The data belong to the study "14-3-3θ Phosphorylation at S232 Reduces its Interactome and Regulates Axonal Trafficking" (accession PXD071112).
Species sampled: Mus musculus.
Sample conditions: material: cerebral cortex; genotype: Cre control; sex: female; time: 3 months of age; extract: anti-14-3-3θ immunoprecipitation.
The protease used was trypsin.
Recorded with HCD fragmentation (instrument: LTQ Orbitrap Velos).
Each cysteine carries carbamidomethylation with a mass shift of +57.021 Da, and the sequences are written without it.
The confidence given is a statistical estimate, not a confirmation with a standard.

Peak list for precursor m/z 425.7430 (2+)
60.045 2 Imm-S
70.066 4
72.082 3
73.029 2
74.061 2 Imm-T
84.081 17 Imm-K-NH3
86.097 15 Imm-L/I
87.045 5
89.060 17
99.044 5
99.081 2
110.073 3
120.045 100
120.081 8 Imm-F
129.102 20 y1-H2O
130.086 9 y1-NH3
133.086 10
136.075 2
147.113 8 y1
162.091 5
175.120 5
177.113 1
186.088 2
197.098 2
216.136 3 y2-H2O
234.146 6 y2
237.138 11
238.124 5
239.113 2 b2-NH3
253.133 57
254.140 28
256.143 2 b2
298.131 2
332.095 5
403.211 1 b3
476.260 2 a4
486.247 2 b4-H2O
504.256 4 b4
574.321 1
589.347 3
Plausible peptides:
#1 (+42.01)-GRFTISK (prob. 0.70)
Measured neutral mass: 849.471 Da